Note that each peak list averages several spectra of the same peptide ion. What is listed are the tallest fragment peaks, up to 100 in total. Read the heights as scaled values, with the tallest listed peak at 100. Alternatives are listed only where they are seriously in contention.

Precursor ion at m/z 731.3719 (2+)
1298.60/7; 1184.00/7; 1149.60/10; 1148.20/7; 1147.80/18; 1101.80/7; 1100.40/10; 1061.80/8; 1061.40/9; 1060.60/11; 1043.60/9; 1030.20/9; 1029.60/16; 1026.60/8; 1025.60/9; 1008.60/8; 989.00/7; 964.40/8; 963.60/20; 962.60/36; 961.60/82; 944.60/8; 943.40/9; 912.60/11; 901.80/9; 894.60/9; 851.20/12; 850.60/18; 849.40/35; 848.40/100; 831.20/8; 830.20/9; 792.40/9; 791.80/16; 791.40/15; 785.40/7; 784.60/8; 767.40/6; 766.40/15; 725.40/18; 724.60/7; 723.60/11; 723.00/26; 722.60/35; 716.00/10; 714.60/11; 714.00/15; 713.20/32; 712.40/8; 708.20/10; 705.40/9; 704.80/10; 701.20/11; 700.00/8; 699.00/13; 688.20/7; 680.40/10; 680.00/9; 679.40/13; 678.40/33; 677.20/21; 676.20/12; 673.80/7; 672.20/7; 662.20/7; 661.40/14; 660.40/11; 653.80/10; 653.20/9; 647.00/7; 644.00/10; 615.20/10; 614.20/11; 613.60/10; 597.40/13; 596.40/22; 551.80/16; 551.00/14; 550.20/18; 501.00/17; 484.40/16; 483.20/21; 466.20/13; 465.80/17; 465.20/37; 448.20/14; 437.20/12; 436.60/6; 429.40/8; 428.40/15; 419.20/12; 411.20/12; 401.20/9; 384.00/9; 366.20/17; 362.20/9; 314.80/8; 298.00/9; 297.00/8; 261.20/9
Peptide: EGQSVIGLQMGTNK
Certainty: very high, 99%
Alternatives: nothing close
Modifications: none
Monoisotopic mass: 1460.7293 Da
Matched intensity: 41%
Bonds covered: 10 of 13
Residues the ladder does not order: E1-Q3, N13-K14
What each peak is: [(848.40, "y8+"), (961.60, "y9+"), (962.60, "y9+ isotope"), (722.60, "p-H2O++"), (849.40, "y8+ isotope"), (678.40, "y6+"), (596.40, "b6-H2O+"), (483.20, "b5-H2O+"), (1147.80, "y11+"), (550.20, "y5+"), (791.40, "y7+"), (766.40, "b8-H2O+"), (679.40, "y6+ isotope"), (419.20, "y4+"), (1060.60, "y10+"), (614.20, "b6+"), (912.60, "b9+"), (1100.40, "b11+"), (298.00, "b3-NH3+"), (362.20, "y3+"), (1061.40, "y10+ isotope"), (261.20, "y2+"), (1043.60, "b10+ or y10-NH3+"), (1025.60, "b10-H2O+"), (401.20, "y4-H2O+"), (297.00, "b3-H2O+"), (784.60, "b8+"), (1298.60, "b13-NH3+")]

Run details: The biological source of the sample is Danio rerio. The technique used to fragment the peptides was CID. MS2 resolution: low (0.5 m/z tolerance).